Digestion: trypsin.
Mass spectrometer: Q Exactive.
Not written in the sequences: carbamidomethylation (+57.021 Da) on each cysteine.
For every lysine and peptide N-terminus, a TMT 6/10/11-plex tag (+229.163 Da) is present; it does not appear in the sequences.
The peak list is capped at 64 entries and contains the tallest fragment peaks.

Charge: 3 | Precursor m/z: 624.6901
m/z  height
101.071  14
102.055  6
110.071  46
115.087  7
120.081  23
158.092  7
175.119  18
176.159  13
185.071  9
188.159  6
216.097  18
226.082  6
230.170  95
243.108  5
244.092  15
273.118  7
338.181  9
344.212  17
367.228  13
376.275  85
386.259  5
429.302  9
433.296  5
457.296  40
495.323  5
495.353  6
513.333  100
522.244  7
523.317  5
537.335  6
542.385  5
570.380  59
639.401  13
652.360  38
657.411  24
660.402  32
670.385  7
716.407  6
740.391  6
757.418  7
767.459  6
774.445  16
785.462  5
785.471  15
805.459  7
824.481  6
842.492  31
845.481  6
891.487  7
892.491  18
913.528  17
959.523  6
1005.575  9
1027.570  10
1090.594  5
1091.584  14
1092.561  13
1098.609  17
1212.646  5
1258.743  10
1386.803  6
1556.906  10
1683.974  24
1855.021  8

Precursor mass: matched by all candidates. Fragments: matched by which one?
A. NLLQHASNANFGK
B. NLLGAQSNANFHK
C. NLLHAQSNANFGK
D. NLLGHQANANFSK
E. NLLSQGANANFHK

E, namely NLLSQGANANFHK. Compare the matched b and y ions: 5 for A, 13 for B, 5 for C, 4 for D and 16 for E.

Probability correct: 99%
Matched peaks: y1 at 376.275; y2 at 513.333; y3 at 660.402; y4 at 774.445; y5 at 845.481; y6 at 959.523; b1 at 344.212; b2 at 457.296; b3 at 570.380; b4 at 657.411; b5 at 785.471; b6 at 842.492; b7 at 913.528; b8 at 1027.570; b9 at 1098.609; b10 at 1212.646; y2-18 at 495.323; y4-17 at 757.418; b4-18 at 639.401; b5-18 at 767.459; b6-18 at 824.481; a2 at 429.302; a3 at 542.385; int SQ at 216.097; int GAN at 243.108; int SQG at 273.118; imm. Q at 101.071; imm. H at 110.071; imm. F at 120.081; cleaved tag at 230.170